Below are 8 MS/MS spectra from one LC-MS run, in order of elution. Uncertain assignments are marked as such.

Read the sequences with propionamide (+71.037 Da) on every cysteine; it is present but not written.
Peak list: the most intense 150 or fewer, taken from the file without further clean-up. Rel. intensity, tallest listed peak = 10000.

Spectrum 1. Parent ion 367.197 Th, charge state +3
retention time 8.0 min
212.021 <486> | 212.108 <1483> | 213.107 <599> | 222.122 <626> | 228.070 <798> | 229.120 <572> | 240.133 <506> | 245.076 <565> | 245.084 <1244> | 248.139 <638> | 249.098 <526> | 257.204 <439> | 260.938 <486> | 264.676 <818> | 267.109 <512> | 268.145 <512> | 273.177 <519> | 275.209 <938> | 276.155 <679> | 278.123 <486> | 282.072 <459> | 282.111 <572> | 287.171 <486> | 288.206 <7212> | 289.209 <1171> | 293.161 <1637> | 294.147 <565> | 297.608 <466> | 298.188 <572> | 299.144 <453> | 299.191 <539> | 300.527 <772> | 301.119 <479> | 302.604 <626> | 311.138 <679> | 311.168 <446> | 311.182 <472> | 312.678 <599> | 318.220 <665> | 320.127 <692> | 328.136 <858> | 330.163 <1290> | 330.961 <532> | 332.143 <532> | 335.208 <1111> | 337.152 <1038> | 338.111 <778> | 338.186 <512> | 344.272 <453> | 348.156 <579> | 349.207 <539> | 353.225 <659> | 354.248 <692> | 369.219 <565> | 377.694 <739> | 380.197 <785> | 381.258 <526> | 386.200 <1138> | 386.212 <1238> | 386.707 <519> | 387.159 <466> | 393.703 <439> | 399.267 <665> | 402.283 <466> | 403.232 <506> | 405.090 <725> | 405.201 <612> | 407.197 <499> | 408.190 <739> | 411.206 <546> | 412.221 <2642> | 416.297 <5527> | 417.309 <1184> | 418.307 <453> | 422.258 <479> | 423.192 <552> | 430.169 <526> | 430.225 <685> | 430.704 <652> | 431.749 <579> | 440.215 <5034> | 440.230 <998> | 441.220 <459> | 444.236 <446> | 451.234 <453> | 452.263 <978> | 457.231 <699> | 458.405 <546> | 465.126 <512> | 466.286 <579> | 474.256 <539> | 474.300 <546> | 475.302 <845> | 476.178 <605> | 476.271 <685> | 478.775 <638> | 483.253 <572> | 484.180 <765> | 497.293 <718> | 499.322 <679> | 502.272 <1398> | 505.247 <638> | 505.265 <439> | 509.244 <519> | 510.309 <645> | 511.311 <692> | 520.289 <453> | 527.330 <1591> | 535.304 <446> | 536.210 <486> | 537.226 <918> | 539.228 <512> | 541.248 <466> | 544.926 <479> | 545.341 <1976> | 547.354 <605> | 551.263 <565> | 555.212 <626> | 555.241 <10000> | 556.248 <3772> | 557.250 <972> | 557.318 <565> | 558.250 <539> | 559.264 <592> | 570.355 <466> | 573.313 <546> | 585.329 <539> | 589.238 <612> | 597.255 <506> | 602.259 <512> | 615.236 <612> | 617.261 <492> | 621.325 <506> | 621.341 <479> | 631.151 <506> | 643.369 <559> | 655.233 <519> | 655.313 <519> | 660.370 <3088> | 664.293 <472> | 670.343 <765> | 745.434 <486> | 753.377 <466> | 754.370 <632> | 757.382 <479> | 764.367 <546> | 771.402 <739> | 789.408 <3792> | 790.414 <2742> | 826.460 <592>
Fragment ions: y2 288.206; y3 416.297; y4 545.341; y4++ 273.177; y5 660.370; y6 789.408; b3 311.168; b4 440.215; b5 555.241; y3-NH3 399.267; y4-H2O 527.330; y6-H2O 771.402; y6-H2O++ 386.200; b3-H2O 293.161; b3-NH3 294.147; b4-NH3 423.192; b5-H2O 537.226; a4 412.221; int(VE) 229.120; int(ED) 245.076; y2 isotope 289.209; b4 isotope 441.220; b5 isotope 556.248; b5 2nd isotope 557.250; b5 3rd isotope 558.250; y6 isotope 790.414
Suggested sequence: QT(-18.01)VEDEKLR
Confidence in the match: 85%
Other candidates: none
Molecular formula: C46H78N14O17
Cleavages seen: 5 of 8
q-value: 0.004
Taxon: Homo sapiens

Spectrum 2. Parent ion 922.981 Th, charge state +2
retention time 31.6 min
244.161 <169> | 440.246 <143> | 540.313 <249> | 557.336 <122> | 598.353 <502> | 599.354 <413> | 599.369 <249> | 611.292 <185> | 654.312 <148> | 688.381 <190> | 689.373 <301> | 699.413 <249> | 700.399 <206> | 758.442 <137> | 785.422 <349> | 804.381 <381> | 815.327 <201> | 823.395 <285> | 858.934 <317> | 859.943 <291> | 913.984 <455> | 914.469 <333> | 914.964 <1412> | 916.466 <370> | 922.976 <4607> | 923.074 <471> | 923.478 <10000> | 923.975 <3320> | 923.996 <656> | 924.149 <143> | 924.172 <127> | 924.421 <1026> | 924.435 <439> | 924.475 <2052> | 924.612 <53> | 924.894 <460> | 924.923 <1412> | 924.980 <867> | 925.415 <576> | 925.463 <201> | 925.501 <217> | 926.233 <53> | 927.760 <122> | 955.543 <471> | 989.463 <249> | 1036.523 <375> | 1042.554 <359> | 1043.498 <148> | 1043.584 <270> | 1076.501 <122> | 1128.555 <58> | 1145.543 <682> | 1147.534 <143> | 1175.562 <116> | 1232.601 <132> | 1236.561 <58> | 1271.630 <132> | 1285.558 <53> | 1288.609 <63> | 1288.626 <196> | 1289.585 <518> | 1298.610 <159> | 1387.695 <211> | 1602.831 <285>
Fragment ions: y2 244.161; y6 598.353; y7 699.413; y9 955.543; y10 1042.554; y12 1288.626; y13 1387.695; y16++ 858.934; b5 557.336; b6 688.381; b4-H2O 440.246; b5-NH3 540.313; b10-H2O 1128.555; prec-H2O++ 913.984; prec-NH3++ 914.469; prec++ 922.976; prec++ isotope 923.478; prec++ 2nd isotope 923.975
Suggested sequence: KTEVVMN(+0.98)SQQTPVGTPK
Confidence in the match: 95%
Other candidates: none
Molecular formula: C78H133N21O28S
Cleavages seen: 9 of 16
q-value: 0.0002
Taxon: Homo sapiens

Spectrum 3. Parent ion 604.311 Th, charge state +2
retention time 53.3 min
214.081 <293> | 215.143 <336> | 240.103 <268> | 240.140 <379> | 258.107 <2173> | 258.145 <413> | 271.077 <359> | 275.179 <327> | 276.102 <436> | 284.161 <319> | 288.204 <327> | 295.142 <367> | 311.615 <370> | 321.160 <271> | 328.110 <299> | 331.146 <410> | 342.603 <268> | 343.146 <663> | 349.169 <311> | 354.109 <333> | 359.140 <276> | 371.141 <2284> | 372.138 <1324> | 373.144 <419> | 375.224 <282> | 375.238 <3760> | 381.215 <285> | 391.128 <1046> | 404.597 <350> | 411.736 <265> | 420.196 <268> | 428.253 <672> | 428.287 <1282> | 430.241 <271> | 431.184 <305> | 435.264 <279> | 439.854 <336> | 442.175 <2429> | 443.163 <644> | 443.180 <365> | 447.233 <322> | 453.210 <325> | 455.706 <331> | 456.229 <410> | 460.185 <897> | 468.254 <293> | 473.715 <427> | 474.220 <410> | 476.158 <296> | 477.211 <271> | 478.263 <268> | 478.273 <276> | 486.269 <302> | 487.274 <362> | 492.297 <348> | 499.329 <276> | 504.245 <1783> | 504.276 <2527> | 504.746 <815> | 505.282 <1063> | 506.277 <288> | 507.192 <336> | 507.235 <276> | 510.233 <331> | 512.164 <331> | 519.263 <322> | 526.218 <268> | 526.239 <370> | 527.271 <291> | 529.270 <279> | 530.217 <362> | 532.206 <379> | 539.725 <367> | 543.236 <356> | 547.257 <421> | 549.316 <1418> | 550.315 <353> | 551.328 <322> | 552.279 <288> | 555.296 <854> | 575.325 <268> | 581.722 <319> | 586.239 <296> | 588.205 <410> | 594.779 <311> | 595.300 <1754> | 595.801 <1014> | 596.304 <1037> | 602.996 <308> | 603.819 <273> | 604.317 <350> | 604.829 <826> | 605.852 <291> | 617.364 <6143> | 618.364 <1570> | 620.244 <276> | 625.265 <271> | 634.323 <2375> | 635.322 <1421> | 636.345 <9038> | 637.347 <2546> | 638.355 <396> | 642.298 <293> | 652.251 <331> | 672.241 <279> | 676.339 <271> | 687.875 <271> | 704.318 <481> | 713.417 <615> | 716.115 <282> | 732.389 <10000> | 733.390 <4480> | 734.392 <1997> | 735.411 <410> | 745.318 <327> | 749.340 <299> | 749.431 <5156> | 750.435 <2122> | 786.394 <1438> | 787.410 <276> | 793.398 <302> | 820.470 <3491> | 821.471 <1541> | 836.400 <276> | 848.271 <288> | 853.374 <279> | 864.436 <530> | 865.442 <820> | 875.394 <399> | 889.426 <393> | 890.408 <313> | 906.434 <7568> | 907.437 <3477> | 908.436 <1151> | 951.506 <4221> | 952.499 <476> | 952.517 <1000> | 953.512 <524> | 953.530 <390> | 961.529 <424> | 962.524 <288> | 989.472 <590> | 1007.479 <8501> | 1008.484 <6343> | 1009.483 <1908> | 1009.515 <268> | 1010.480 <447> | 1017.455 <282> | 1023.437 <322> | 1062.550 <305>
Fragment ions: y2 288.204; y3 375.238; y4 504.276; y5 617.364; y6 732.389; y7 906.434; y8 1007.479; y8++ 504.245; b6 704.318; y4-H2O 486.269; y7-NH3 889.426; y8-H2O 989.472; y9-NH3++ 552.279; b3-H2O 284.161; prec-H2O++ 595.300; int(TC) 276.102; int(TCD) 391.128; int(CDLE) 532.206; y8++ isotope 504.746; y4 isotope 505.282; prec-H2O++ isotope 595.801; prec-H2O++ 2nd isotope 596.304; y5 isotope 618.364; y6 isotope 733.390; y6 2nd isotope 734.392; y7 isotope 907.437; y7 2nd isotope 908.436; y8 isotope 1008.484; y8 2nd isotope 1009.483; y8 3rd isotope 1010.480
Suggested sequence: SLTCDLESLR
Confidence in the match: 99%
Other candidates: none
Molecular formula: C49H86N14O19S
Cleavages seen: 7 of 9
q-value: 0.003
Taxon: Homo sapiens
Cleavage: one end was not made by the enzyme

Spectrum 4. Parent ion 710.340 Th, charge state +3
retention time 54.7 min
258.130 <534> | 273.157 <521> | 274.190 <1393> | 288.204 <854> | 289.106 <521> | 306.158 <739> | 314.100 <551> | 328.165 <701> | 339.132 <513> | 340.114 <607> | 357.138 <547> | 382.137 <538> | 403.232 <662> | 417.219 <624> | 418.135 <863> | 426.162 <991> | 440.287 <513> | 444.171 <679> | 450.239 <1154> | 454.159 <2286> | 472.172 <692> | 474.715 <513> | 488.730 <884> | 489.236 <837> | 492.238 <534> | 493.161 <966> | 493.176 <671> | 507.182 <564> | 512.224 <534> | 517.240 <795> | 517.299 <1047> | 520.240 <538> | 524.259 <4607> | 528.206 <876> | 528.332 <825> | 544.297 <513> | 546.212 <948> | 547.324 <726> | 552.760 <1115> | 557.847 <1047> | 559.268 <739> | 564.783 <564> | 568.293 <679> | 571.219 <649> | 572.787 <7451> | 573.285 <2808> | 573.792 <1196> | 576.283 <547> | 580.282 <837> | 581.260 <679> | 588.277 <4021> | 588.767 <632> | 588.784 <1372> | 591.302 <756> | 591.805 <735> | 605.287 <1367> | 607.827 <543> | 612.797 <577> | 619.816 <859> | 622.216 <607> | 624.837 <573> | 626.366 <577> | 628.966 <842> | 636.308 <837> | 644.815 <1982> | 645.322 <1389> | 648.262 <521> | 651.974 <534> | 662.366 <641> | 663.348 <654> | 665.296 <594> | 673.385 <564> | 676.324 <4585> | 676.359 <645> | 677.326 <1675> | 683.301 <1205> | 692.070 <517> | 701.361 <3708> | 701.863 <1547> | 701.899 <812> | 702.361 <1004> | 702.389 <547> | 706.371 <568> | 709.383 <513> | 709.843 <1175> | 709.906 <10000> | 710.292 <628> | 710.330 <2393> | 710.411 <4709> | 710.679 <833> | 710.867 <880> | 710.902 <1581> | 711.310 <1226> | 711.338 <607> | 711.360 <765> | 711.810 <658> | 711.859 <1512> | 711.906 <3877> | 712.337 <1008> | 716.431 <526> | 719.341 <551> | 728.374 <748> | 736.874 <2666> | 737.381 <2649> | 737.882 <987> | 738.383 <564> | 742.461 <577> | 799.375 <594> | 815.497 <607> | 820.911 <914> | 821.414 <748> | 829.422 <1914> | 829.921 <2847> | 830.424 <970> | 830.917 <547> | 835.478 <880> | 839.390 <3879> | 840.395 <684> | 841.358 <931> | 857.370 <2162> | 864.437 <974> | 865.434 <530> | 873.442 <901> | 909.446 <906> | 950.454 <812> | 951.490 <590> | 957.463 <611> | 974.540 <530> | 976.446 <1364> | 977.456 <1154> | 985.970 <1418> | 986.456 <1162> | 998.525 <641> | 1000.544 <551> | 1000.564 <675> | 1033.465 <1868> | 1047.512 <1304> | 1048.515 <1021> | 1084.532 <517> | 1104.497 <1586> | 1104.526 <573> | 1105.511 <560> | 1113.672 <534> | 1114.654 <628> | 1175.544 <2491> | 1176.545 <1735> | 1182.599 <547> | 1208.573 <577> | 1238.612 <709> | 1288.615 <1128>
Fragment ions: y2 274.190; y3 403.232; y5 605.287; y6 676.324; y7 839.390; y8 976.446; y8++ 488.730; y9 1033.465; y9++ 517.240; y10 1104.497; y10++ 552.760; y11 1175.544; y11++ 588.277; y12 1288.615; y12++ 644.815; y13++ 701.361; y14++ 736.874; y16++ 829.422; y19++ 985.970; b5 472.172; b9 841.358; y12-NH3++ 636.308; y14-NH3++ 728.374; y16-NH3++ 820.911; b5-H2O 454.159; a5 444.171; int(DES(-18.01)) 314.100; y8++ isotope 489.236; y12++ isotope 645.322; y6 isotope 677.326; y13++ isotope 701.863; y13++ 2nd isotope 702.361; y14++ isotope 737.381; y14++ 2nd isotope 737.882; y14++ 3rd isotope 738.383; y16-NH3++ isotope 821.414; y16++ isotope 829.921; y16++ 2nd isotope 830.424; y7 isotope 840.395; y8 isotope 977.456; y11 isotope 1176.545
Suggested sequence: SADES(-18.01)GQALLAAGHYASDEVR
Confidence in the match: 30%
Other candidates: SAD(-18.01)ESGQALLAAGHYASDEVR (30%); SADE(-18.01)SGQALLAAGHYASDEVR (20%); S(-18.01)ADESGQALLAAGHYASDEVR (5%)
The site of the modification is ambiguous.
Taxon: Homo sapiens

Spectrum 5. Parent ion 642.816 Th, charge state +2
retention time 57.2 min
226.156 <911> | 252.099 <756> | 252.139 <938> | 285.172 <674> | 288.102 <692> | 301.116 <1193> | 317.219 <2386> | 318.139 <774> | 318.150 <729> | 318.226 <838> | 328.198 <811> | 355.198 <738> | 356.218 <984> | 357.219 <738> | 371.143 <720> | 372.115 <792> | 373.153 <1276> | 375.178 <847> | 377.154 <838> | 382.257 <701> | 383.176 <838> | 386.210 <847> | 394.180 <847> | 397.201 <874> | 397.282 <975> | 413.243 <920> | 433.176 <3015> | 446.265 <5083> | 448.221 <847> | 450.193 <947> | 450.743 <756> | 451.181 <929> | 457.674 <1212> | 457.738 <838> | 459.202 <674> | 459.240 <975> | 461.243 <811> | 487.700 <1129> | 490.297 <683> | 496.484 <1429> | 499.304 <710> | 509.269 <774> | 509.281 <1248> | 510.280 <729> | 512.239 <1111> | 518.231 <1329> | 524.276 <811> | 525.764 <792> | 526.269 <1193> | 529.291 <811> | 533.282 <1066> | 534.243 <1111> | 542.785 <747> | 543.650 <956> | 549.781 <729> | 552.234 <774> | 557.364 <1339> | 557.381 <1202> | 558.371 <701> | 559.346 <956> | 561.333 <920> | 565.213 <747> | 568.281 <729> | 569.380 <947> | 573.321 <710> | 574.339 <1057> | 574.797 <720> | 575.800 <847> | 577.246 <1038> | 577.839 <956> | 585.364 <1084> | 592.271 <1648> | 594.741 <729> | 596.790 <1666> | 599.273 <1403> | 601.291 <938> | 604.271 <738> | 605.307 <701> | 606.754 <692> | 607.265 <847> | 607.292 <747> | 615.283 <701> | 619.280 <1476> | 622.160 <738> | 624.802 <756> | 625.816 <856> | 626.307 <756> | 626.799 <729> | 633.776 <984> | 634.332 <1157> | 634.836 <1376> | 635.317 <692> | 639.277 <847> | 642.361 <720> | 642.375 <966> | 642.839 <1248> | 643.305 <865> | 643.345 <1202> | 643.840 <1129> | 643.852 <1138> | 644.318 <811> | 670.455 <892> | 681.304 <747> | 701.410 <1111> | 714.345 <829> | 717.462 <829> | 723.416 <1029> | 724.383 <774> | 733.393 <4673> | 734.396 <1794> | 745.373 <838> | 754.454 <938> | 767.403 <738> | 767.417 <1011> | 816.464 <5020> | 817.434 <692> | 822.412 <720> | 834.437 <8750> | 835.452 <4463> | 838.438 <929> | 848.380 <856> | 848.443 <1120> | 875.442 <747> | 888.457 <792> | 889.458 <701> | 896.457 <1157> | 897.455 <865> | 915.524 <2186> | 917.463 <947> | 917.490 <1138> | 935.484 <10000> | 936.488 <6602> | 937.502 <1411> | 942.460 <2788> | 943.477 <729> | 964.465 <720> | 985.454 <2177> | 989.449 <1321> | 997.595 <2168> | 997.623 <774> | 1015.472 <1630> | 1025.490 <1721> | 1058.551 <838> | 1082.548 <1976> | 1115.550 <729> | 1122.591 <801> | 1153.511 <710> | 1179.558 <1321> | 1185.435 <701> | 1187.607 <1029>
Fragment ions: y3 317.219; y4 446.265; y5 559.346; y6 733.393; y7 834.437; y8 935.484; y9 1082.548; b4 451.181; b5 552.234; y8-H2O 917.463; y8-H2O++ 459.240; b4-H2O 433.176; int(IEL) 356.218; int(IELG) 413.243; int(TCIE) 518.231; y6 isotope 734.396; y8 isotope 936.488
Suggested sequence: DSFTTCIELGK
Confidence in the match: 99%
Other candidates: none
Molecular formula: C55H89N13O20S
Cleavages seen: 7 of 10
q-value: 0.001
Taxon: Homo sapiens
Cleavage: one end was not made by the enzyme

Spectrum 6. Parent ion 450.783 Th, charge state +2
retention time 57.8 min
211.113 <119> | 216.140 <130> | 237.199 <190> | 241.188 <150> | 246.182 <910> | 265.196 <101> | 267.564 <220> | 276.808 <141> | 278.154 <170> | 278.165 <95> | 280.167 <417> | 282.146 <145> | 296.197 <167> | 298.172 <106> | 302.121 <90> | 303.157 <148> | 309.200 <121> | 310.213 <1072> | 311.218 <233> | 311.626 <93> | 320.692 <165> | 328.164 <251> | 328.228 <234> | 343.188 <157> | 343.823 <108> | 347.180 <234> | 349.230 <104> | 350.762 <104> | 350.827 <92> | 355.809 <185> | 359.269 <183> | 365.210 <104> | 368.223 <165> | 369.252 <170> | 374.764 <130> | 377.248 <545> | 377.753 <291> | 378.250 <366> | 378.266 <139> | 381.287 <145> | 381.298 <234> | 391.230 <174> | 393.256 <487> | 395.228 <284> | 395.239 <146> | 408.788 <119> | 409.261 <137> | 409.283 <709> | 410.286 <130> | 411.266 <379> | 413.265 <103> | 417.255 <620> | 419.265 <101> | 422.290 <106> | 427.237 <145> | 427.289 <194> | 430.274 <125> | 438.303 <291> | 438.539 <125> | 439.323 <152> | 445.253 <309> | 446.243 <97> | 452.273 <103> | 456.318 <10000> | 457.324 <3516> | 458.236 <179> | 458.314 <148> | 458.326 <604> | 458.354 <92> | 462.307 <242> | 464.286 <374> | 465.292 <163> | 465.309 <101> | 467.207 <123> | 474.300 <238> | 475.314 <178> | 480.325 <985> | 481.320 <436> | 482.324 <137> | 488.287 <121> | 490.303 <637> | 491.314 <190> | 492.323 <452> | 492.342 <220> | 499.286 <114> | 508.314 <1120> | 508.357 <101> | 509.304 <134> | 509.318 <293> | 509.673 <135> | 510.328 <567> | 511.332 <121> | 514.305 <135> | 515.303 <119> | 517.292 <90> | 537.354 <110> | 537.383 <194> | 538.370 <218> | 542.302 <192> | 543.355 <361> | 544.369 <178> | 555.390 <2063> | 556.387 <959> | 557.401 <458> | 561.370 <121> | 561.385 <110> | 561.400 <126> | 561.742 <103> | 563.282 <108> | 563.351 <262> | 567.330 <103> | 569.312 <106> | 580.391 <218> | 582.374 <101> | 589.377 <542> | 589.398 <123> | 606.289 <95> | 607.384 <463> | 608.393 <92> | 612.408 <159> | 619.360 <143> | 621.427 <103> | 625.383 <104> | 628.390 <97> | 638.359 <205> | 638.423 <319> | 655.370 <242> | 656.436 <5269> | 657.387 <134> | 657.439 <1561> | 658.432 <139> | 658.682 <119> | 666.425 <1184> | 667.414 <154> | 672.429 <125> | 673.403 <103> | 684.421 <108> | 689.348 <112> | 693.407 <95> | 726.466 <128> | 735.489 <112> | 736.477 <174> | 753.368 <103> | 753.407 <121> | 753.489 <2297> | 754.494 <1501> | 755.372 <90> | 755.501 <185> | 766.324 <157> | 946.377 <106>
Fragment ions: y2 246.182; y3 359.269; y4 456.318; y5 555.390; y6 656.436; y7 753.489; y7++ 377.248; b4 445.253; b5 542.302; y5-NH3 538.370; y6-H2O 638.423; y7-H2O 735.489; b3-H2O 328.164; b4-H2O 427.237; a5 514.305; int(VPL) 310.213; int(PTVP) 395.228; int(VPLV) 409.283; int(PTVPL) 508.314; int(PTVPLV) 607.384; int(VPL) isotope 311.218; y7++ isotope 377.753; int(VPLV) isotope 410.286; y4 isotope 457.324; y4 2nd isotope 458.326; int(PTVPL) isotope 509.318; int(PTVPLV) isotope 608.393; y6 isotope 657.439; y7 isotope 754.494; y7 2nd isotope 755.501
Suggested sequence: FPTVPLVK
Confidence in the match: 99%
Other candidates: none
Molecular formula: C45H73N9O10
Cleavages seen: 6 of 7
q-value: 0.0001
Taxon: Homo sapiens
Cleavage: one end was not made by the enzyme

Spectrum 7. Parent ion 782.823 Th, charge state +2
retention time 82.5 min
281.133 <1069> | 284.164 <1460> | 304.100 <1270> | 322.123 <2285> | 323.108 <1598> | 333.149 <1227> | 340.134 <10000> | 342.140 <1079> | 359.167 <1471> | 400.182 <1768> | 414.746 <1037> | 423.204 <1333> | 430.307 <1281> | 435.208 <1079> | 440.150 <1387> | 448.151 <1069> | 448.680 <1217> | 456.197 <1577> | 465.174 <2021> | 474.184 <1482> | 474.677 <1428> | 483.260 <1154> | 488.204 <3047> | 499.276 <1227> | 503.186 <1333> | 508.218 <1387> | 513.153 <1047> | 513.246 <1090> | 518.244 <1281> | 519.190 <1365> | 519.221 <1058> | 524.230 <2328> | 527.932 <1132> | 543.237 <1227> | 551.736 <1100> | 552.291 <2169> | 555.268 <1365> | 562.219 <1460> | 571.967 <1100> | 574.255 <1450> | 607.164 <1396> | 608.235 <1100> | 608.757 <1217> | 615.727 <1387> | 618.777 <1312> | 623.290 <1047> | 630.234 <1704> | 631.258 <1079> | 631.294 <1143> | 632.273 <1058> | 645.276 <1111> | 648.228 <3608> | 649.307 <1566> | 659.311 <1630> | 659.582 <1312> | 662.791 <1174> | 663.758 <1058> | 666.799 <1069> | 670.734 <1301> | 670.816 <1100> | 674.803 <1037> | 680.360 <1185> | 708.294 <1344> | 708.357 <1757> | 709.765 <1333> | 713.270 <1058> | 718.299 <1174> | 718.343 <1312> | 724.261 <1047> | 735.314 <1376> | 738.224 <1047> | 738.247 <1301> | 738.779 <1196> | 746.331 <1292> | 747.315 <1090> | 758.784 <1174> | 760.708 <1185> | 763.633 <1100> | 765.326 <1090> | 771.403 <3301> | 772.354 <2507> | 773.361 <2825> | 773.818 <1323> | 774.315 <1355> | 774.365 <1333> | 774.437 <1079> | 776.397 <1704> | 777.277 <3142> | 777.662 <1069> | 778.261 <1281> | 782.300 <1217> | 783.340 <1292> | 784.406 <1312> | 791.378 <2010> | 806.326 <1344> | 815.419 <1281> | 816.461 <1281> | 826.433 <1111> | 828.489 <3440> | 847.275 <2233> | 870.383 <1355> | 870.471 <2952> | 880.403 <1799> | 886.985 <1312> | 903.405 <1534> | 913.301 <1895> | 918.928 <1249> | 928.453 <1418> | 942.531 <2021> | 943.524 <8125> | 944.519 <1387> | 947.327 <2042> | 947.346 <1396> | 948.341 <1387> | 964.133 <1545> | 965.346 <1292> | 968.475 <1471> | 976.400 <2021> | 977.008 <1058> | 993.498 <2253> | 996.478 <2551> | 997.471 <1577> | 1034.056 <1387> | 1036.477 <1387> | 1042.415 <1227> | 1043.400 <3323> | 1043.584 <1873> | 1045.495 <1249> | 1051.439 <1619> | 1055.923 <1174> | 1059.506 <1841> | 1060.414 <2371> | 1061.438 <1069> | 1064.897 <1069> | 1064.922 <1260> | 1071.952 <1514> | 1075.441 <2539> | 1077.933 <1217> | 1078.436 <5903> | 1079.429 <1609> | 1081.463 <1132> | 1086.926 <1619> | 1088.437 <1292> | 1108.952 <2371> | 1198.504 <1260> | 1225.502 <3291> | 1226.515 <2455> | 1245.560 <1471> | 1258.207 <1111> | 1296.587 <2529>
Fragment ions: y2 340.134; b4 448.151; b5 519.190; b6 648.228; b7 777.277; b9 965.346; b10 1078.436; b11 1225.502; y2-H2O 322.123; b7-CH4SO 713.270; b8-NH3 847.275; b9-H2O 947.346; b10-H2O 1060.414; prec-H2O++ 773.818; prec-H2O++ isotope 774.315; b11 isotope 1226.515
Suggested sequence: M(+15.99)EGNAEESTLFCF
Confidence in the match: 99%
Other candidates: none
Molecular formula: C66H97N15O25S2
Cleavages seen: 7 of 12
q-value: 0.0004
Taxon: Homo sapiens
Cleavage: one end was not made by the enzyme

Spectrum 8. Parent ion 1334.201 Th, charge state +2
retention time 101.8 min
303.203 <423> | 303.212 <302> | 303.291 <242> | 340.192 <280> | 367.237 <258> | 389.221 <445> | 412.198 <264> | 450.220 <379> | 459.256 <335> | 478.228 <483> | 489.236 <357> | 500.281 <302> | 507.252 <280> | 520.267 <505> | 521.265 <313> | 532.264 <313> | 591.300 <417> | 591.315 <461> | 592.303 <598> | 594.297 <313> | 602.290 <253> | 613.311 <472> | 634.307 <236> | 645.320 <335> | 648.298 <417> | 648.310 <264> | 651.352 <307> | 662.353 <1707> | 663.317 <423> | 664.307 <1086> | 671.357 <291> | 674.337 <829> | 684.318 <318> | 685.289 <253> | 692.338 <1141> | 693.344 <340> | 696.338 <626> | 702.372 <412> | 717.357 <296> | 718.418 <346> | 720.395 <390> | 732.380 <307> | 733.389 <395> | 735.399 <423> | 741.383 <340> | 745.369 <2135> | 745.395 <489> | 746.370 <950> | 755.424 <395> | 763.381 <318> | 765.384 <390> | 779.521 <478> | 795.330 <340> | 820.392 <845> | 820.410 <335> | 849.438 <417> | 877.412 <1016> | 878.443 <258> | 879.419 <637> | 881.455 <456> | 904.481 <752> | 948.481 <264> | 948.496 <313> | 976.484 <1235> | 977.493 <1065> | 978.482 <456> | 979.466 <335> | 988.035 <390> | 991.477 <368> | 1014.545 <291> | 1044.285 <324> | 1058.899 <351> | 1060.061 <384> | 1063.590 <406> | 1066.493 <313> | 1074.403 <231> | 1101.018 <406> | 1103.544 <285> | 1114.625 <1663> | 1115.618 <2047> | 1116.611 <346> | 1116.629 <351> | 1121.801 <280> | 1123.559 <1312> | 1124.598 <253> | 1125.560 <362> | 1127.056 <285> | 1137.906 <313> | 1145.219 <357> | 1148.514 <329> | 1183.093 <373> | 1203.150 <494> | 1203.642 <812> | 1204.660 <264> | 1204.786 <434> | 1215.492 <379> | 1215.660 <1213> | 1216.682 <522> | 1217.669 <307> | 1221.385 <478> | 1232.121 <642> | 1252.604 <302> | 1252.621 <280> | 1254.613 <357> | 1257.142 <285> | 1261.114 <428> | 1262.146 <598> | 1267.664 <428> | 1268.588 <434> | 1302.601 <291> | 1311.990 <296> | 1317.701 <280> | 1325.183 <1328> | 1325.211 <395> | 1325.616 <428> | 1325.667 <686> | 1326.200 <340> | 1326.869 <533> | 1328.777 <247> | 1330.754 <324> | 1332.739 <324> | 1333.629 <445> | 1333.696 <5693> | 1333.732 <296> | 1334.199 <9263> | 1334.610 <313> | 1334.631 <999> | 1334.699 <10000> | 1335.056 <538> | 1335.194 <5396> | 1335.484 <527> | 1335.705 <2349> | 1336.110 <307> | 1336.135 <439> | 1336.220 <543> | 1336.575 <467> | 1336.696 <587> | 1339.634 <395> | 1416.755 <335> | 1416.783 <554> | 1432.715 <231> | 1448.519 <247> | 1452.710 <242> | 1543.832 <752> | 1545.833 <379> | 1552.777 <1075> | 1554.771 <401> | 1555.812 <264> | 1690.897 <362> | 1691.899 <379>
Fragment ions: y3 303.203; y6 662.353; y8 904.481; y10 1114.625; y11 1215.660; y14 1543.832; y15 1690.897; y19++ 988.035; b5 591.300; b6 692.338; b7 763.381; b8 820.392; b9 877.412; b10 976.484; b11 1123.559; b15 1552.777; y6-NH3 645.320; b6-H2O 674.337; b7-H2O 745.369; a10 948.496; prec-NH3++ 1325.183; prec++ 1333.696; b5 isotope 592.303; b6 isotope 693.344; b7-H2O isotope 746.370; b10 isotope 977.493; prec++ isotope 1334.199; prec++ 2nd isotope 1334.699; prec++ 3rd isotope 1335.194; y15 isotope 1691.899
Suggested sequence: YVWAATAGGVFQSITPIEIDMIVGK with an M+1 precursor
Confidence in the match: 90%
Other candidates: none
Molecular formula: C124H192N28O35S
Cleavages seen: 12 of 24
Taxon: Homo sapiens

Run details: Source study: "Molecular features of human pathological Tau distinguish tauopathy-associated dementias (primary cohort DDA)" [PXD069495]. The material is from Homo sapiens. Experimental condition: material: cerebral cortex; clinical group: Alzheimer disease; extract: sarkosyl-insoluble fraction. The digesting enzyme was trypsin. Spectrometer: timsTOF Pro.